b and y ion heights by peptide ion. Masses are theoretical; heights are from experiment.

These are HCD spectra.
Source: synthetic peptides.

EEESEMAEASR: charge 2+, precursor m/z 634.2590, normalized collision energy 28
175.119 <38> y1 | 259.092 <20> b2 | 262.151 <13> y2 | 333.188 <39> y3
388.135 <12> b3 | 462.231 <38> y4 | 533.268 <78> y5 | 664.308 <100> y6
793.351 <25> y7 | 880.383 <70> y8 | 1009.425 <47> y9

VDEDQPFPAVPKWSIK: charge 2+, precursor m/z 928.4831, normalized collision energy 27
147.113 <8> y1 | 215.103 <14> b2 | 260.197 <5> y2 | 344.145 <11> b3
347.229 <11> y3 | 459.172 <19> b4 | 513.311 <10> y9(2+) | 533.308 <11> y4
586.845 <3> y10(2+) | 587.231 <33> b5 | 635.371 <17> y11(2+) | 661.403 <2> y5
684.284 <6> b6 | 699.401 <11> y12(2+) | 755.372 <1> b13(2+) | 756.914 <5> y13(2+)
758.456 <91> y6 | 798.888 <1> b14(2+) | 821.435 <14> y14(2+) | 831.352 <13> b7
855.430 <1> b15(2+) | 857.524 <10> y7 | 878.949 <5> y15(2+) | 999.442 <6> b9
1025.614 <85> y9 | 1098.510 <12> b10 | 1172.683 <12> y10 | 1269.735 <100> y11
1397.794 <1> y12 | 1509.737 <3> b13 | 1512.821 <1> y13 | 1596.769 <1> b14
1709.853 <2> b15

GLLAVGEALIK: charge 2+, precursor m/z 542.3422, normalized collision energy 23
147.113 <13> y1 | 171.113 <28> b2 | 260.197 <8> y2 | 284.197 <67> b3
355.234 <62> b4 | 365.229 <3> y7(2+) | 373.281 <3> y3 | 400.747 <2> y8(2+)
444.318 <5> y4 | 454.302 <36> b5 | 457.289 <50> y9(2+) | 511.324 <3> b6
573.361 <8> y5 | 630.382 <100> y6 | 640.366 <4> b7 | 711.404 <2> b8
729.451 <76> y7 | 800.488 <66> y8 | 824.488 <4> b9 | 913.572 <17> y9
937.572 <2> b10

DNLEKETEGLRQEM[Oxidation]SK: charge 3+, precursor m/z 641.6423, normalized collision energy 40
147.113 <19> y1 | 230.077 <100> b2 | 234.145 <19> y2 | 343.161 <11> b3
381.180 <5> y3 | 472.204 <2> b4 | 482.748 <4> y8(2+) | 510.223 <1> y4
547.269 <3> y9(2+) | 565.272 <2> b10(2+) | 597.793 <7> y10(2+) | 638.281 <2> y5
643.323 <1> b11(2+) | 662.314 <10> y11(2+) | 707.352 <1> b12(2+) | 726.362 <9> y12(2+)
729.341 <2> b6 | 771.873 <1> b13(2+) | 790.883 <5> y13(2+) | 794.383 <2> y6
847.425 <2> y14(2+) | 907.467 <1> y7 | 964.488 <4> y8 | 1093.531 <2> y9
1194.578 <3> y10 | 1323.621 <1> y11

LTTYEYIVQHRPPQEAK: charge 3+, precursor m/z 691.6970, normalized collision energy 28
147.113 <64> y1 | 215.139 <43> b2 | 595.325 <30> y10(2+) | 651.867 <21> y11(2+)
669.357 <45> y6 | 733.399 <61> y12(2+) | 797.920 <94> y13(2+) | 879.452 <65> y14(2+)
929.976 <100> y15(2+) | 962.517 <20> y8 | 980.500 <84> y16(2+) | 1111.567 <23> b9

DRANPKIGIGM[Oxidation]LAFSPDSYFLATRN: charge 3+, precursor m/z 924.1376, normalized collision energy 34
133.061 <5> y1 | 272.135 <16> b2 | 289.162 <5> y2 | 341.685 <4> b6(2+)
343.172 <8> b3 | 390.210 <13> y3 | 398.227 <7> b7(2+) | 426.738 <6> b8(2+)
457.215 <100> b4 | 461.247 <29> y4 | 483.280 <3> b9(2+) | 511.791 <3> b10(2+)
574.331 <25> y5 | 585.308 <15> b11(2+) | 592.291 <17> y10(2+) | 635.807 <5> y11(2+)
641.850 <9> b12(2+) | 677.369 <16> b13(2+) | 682.363 <31> b6 | 721.399 <31> y6
750.903 <6> b14(2+) | 794.419 <9> b15(2+) | 795.447 <27> b7 | 852.469 <12> b8
884.462 <12> y7 | 900.459 <3> b17(2+) | 965.553 <9> b9 | 971.495 <41> y8
1022.574 <5> b10 | 1086.521 <12> y9 | 1183.574 <70> y10 | 1270.606 <37> y11
1417.675 <19> y12 | 1488.712 <6> y13

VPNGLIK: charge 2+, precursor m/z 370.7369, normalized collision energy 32
147.113 <36> y1 | 197.128 <5> b2 | 260.197 <27> y2 | 311.171 <1> b3
321.203 <100> y6(2+) | 368.193 <2> b4 | 373.281 <6> y3 | 430.302 <30> y4
481.277 <2> b5 | 544.345 <62> y5 | 641.398 <88> y6

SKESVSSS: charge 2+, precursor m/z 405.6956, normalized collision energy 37
106.050 <100> y1 | 193.082 <60> y2 | 216.134 <37> b2 | 345.177 <25> b3
432.209 <28> b4 | 531.277 <9> b5 | 618.309 <3> b6

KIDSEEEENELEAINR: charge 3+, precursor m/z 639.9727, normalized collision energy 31
175.119 <8> y1 | 242.186 <3> b2 | 289.162 <15> y2 | 357.213 <6> b3
358.208 <3> y6(2+) | 402.246 <20> y3 | 444.245 <2> b4 | 473.283 <62> y4
480.711 <1> b8(2+) | 537.733 <2> b9(2+) | 573.288 <9> b5 | 602.326 <100> y5
702.330 <14> b6 | 715.410 <49> y6 | 831.373 <18> b7 | 844.452 <11> y7
958.495 <8> y8 | 960.416 <20> b8 | 1074.459 <15> b9 | 1087.538 <1> y9
1203.501 <24> b10 | 1316.585 <1> b11